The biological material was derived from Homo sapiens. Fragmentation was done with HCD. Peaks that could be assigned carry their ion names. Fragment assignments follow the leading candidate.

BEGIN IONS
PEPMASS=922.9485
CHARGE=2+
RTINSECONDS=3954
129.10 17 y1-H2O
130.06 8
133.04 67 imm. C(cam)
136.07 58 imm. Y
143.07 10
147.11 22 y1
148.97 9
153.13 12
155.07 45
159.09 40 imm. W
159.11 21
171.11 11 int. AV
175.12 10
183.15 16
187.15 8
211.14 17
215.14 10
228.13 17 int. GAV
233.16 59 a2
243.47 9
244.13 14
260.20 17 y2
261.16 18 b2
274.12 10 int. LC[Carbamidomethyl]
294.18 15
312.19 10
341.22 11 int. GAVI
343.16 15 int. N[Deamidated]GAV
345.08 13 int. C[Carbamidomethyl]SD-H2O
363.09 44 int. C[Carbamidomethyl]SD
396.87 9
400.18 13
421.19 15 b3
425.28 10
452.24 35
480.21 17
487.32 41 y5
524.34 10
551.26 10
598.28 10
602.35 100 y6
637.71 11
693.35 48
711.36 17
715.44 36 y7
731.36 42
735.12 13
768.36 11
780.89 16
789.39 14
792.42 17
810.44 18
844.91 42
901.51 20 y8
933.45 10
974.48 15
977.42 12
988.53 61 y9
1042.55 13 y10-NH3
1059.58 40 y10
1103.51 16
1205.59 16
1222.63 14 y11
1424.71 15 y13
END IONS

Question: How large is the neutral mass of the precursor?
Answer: Evaluating 2 × (m/z − 1.00728) gives 1843.882 Da.

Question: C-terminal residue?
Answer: K = lysine.

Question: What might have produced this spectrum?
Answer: FLC[Carbamidomethyl]SDYASWIN[Deamidated]GAVIK
Confidence in the match: very high, 99%

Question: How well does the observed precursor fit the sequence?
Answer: The computed m/z is 922.9480; the error is therefore +0.5 ppm.

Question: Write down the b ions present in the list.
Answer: b2 and b3.